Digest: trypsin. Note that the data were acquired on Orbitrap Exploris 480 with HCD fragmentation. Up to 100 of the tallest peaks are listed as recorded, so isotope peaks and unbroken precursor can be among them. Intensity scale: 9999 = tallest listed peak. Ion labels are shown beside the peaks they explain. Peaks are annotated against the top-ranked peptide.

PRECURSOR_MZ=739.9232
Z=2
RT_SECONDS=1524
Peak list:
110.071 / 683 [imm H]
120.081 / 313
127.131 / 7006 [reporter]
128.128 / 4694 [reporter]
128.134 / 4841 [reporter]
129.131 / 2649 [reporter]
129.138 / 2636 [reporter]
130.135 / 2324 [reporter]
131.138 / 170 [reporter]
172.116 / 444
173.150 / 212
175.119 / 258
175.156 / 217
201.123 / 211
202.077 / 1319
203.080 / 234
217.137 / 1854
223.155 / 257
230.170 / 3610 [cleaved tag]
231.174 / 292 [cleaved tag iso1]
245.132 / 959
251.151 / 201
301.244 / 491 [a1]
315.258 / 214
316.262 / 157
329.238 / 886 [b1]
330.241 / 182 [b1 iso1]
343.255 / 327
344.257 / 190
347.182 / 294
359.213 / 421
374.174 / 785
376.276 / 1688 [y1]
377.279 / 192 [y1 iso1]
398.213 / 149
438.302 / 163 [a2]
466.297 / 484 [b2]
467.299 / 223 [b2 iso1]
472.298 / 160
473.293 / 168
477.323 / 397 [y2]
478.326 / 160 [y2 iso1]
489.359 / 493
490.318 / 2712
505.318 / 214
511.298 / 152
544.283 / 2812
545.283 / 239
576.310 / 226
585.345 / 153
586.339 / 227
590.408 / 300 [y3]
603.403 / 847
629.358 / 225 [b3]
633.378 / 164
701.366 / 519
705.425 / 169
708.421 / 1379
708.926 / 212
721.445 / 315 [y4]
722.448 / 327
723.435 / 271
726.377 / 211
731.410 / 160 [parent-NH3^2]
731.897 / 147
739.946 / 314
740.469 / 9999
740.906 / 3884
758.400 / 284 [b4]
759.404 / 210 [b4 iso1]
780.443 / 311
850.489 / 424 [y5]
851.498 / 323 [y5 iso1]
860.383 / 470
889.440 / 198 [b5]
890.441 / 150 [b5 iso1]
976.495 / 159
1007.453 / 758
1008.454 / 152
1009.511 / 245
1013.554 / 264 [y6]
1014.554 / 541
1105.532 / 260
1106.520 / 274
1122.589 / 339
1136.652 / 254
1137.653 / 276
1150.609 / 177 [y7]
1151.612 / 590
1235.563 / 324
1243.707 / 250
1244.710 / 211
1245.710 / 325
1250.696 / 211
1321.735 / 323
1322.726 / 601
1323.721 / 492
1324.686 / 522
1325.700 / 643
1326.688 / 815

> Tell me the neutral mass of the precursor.
(m/z − 1.00728) × 2 = 1477.832 Da.

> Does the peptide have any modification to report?
Yes, the peptide is modified: a TMT 6/10/11-plex tag on the N-terminus and a TMT 6/10/11-plex tag on K8.

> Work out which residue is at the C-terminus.
K (lysine).

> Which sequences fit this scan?
- [TMT6plex]-VHYEMITK[TMT6plex] - firm, 99%

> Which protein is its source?
Thioredoxin reductase (trxB, A0A411DKR9, Chryseobacterium indologenes), residues 79 to 86; the same sequence is also encoded elsewhere (other genes: 2).